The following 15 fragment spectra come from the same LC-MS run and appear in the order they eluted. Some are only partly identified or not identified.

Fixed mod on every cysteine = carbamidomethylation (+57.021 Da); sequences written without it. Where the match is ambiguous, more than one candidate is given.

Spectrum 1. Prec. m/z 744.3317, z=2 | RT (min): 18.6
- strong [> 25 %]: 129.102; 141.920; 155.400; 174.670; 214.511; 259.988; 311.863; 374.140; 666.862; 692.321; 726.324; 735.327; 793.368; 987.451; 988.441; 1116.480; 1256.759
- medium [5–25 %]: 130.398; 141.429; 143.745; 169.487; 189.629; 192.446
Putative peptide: unassigned

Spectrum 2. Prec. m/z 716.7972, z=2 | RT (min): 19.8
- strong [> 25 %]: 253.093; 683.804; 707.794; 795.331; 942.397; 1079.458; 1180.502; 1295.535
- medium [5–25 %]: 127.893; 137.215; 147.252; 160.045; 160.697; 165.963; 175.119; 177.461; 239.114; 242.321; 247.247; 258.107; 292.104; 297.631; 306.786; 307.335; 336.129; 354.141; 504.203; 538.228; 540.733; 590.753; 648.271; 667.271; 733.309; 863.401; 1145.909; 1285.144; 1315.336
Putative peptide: none found

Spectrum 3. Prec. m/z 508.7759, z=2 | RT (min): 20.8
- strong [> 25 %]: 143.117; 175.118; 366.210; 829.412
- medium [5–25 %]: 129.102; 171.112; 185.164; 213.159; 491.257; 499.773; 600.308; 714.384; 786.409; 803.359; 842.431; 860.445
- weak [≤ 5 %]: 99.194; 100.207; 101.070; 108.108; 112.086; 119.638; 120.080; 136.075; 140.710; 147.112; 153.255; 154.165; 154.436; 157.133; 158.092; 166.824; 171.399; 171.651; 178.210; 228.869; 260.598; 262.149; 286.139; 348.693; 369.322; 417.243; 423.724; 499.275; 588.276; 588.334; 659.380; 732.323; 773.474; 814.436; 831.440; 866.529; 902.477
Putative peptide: AVDGTRLER, 55%
Peak labels: 112.086: Imm-R-NH3; 143.117: a2; 158.092: y1-NH3; 171.112: b2; 175.118: y1; 286.139: b3; 366.210: y6²⁺; 417.243: y3; 423.724: y7²⁺; 499.773: p-H2O²⁺; 600.308: b6; 714.384: y6-NH3; 814.436: a8; 829.412: y7-NH3; 842.431: b8

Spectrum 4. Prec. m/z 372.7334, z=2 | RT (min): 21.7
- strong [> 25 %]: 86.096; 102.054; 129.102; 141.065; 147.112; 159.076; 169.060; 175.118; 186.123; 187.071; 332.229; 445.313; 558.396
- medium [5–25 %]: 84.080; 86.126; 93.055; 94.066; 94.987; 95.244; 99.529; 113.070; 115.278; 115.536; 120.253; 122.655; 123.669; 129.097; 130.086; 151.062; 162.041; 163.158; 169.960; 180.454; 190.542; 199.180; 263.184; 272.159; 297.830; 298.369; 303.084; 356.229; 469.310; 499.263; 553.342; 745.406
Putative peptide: [Acetyl]-SGLIGKK, 75%
Peak labels: 84.080: Imm-K-NH3; 86.096: Imm-L/I; 102.054: a1; 129.102: y1-H2O; 130.086: y1-NH3; 147.112: y1; 159.076: a2; 169.060: b2-H2O; 186.123: internal GK; 187.071: b2; 272.159: a3; 332.229: y3; 445.313: y4; 558.396: y5

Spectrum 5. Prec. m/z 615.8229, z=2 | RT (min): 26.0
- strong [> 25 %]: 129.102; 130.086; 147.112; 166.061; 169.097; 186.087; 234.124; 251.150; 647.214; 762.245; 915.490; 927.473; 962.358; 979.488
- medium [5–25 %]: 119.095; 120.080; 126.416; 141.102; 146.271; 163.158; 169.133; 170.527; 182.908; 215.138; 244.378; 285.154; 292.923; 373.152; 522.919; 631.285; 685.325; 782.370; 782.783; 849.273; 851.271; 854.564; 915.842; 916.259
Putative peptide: none found

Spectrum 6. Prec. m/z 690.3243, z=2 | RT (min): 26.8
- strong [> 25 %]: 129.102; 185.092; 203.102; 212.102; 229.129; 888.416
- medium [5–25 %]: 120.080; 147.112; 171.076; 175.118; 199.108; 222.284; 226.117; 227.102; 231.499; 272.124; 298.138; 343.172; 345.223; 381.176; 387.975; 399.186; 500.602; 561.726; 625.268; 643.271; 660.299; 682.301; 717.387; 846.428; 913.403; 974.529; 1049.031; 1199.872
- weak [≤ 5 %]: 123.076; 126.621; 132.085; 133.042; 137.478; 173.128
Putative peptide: no reliable match

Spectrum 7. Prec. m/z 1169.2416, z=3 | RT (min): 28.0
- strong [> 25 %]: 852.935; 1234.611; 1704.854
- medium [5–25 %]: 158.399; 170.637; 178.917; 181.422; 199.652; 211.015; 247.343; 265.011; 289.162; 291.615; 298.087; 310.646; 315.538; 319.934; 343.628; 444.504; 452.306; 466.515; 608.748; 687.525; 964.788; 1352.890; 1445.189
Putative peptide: no reliable match

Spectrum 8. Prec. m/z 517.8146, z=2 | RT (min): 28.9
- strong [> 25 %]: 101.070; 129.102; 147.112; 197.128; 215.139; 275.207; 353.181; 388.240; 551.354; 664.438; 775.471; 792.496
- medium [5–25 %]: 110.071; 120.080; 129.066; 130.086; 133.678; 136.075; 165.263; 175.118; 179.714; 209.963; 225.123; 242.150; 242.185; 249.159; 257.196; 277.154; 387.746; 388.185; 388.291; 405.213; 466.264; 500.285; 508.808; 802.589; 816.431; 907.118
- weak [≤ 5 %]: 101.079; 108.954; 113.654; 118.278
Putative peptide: EIQLYLKK, 99%
Peak labels: 101.070: Imm-Q; 129.102: y1-H2O; 130.086: y1-NH3; 136.075: Imm-Y; 147.112: y1; 215.139: a2; 225.123: b2-H2O; 242.150: internal IQ; 242.185: internal LK; 249.159: internal LY-CO; 257.196: y2-H2O; 275.207: y2; 277.154: internal LY; 353.181: b3-H2O; 388.240: y6-NH3²⁺; 388.291: y3; 405.213: internal QLY; 466.264: b4-H2O; 508.808: p-H2O²⁺; 551.354: y4; 664.438: y5; 775.471: y6-NH3; 792.496: y6

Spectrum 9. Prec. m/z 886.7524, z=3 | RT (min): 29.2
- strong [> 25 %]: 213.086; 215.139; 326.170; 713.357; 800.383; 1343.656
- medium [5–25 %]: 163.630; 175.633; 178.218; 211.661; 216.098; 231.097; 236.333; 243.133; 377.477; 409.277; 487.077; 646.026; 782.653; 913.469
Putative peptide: EITETNEQLQETNSQLSESNHVK, 60%
Peak labels: 213.086: internal TE-H2O; 215.139: a2; 216.098: internal TN; 231.097: internal TE; 243.133: b2; 326.170: b3-H2O; 713.357: y6; 800.383: y7; 913.469: y8; 1343.656: y12

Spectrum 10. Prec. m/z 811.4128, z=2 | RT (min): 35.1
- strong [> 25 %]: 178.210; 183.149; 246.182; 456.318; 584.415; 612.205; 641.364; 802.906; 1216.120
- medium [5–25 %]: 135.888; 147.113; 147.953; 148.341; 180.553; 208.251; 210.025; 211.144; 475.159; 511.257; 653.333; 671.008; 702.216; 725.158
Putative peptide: unidentified

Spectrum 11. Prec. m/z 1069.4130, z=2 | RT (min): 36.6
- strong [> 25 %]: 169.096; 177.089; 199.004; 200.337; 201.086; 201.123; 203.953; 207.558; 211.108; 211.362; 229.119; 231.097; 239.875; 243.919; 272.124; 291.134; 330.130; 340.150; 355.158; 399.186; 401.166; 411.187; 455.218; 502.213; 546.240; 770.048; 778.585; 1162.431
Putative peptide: unidentified

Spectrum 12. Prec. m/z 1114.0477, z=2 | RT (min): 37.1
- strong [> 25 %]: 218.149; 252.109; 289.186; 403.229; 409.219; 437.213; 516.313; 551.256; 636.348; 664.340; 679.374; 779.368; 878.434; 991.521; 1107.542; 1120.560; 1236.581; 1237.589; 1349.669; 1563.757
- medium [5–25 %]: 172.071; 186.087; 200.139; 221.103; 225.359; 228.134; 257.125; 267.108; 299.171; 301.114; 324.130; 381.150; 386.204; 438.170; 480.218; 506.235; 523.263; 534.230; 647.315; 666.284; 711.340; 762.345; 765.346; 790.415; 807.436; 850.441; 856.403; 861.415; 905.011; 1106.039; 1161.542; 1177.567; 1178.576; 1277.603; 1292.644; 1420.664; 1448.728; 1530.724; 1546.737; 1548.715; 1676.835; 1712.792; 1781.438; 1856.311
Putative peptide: no reliable match

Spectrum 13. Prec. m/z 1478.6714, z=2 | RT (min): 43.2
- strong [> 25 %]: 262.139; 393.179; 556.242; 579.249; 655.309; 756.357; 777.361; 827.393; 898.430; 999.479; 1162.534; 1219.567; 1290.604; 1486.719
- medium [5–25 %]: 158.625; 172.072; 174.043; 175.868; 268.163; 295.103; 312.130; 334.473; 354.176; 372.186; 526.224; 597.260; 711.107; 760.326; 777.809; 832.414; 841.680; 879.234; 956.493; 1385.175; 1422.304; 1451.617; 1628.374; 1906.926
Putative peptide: unknown

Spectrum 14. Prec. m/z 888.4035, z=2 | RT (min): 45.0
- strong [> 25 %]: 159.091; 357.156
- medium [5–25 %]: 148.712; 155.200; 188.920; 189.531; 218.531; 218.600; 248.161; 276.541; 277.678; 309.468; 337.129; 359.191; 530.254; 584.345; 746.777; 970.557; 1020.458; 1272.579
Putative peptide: not identified

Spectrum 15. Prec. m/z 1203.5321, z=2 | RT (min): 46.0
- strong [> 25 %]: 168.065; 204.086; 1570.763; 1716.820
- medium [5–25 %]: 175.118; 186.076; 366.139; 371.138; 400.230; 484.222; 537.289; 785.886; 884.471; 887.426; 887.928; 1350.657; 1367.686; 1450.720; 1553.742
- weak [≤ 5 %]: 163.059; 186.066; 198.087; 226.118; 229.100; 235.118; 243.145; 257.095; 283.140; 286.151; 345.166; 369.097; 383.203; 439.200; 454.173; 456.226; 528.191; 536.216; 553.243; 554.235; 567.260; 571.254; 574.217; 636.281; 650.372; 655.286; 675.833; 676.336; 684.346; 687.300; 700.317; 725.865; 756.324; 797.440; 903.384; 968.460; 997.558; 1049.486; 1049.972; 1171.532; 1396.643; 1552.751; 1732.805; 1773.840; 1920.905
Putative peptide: unidentified

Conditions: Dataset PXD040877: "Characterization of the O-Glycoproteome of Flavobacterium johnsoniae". Sample species: Flavobacterium johnsoniae UW101. The proteins had been digested by trypsin. Data acquired on Orbitrap Fusion Lumos.